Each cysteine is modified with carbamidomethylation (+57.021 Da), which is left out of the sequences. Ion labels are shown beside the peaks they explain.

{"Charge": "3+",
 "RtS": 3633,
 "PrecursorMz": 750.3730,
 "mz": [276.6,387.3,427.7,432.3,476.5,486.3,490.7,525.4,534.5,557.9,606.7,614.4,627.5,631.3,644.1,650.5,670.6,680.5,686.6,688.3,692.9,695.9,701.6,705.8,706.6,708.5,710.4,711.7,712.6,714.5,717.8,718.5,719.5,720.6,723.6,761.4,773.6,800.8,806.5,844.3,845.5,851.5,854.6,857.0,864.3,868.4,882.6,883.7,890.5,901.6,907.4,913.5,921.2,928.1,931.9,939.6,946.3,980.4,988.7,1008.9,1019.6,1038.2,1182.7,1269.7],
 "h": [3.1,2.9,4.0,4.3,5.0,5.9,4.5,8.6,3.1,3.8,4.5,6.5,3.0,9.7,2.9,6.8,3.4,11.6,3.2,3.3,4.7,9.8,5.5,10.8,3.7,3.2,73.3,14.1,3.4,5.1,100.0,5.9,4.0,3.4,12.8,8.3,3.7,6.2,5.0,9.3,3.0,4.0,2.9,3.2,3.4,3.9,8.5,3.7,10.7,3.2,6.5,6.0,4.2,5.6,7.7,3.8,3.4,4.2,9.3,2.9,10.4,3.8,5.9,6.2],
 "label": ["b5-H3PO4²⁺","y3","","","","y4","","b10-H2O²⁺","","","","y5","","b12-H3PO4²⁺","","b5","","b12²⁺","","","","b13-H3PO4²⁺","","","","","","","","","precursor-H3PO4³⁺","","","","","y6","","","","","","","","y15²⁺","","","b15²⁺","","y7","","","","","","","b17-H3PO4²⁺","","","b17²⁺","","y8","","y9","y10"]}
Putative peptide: RRGS[Phospho]ISSGVSYEEFQVLVR
Probability: 0.75
Lower-ranked matches: RRGSIS[Phospho]SGVSYEEFQVLVR, probability 0.10; RRGSISS[Phospho]GVSYEEFQVLVR, probability 0.05
The peaks do not settle the modification site.

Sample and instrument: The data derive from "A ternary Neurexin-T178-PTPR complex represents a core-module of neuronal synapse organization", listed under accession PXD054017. The study covers Mus musculus and Rattus norvegicus. Conditions of this sample: material: brain membrane fraction; treatment: affinity purification with anti-NXPH3; method: Orbitrap Elite, CID top10. Cleaved with trypsin. Fragmentation: CID. Fragment m/z values are accurate only to about 0.5.